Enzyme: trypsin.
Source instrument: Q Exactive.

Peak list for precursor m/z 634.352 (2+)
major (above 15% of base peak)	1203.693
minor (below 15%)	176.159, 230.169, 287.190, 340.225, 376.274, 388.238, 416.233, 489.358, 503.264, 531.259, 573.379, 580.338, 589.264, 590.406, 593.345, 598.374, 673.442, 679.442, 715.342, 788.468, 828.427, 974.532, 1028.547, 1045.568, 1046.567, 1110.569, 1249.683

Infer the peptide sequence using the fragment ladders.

The precursor ion (m/z 634.352, charge 2+) has a neutral mass of 1266.689 Da.

Take water plus a proton (19.018) as the start and read the y series from the C-terminus:
y1 376.274: +357.256 = K(+229.16)
y2 489.358: +113.084 = L/I
y3 590.406: +101.048 = T
From the end of the y ladder to the whole peptide (MH+): 677.29 = unidentified residues

b series read N-terminus first; origin at a proton (1.007):
b1 287.190: +286.183 = G with the terminal +229.16
b2 416.233: +129.043 = E
b3 531.259: +115.026 = D

Between the cleavages of b 531.259 and y 590.406, by the precursor mass: 147.04 = M(+15.99)

For the matched peptide, [TMT6plex]-GEDM[Oxidation]TLK[TMT6plex], the calculated mass is 1266.690 Da. These steps cannot tell L from I.

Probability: 99%
Labelled peaks: 230.17 -> intact tag | 287.19 -> b1 | 376.27 -> y1 | 388.24 -> a2 | 416.23 -> b2 | 489.36 -> y2 | 503.26 -> a3 | 531.26 -> b3 | 573.38 -> y3-NH3 | 590.41 -> y3 | 673.44 -> y4-CH4SO | 715.34 -> b5-CH4SO | 788.47 -> y5-CH4SO | 828.43 -> b6-CH4SO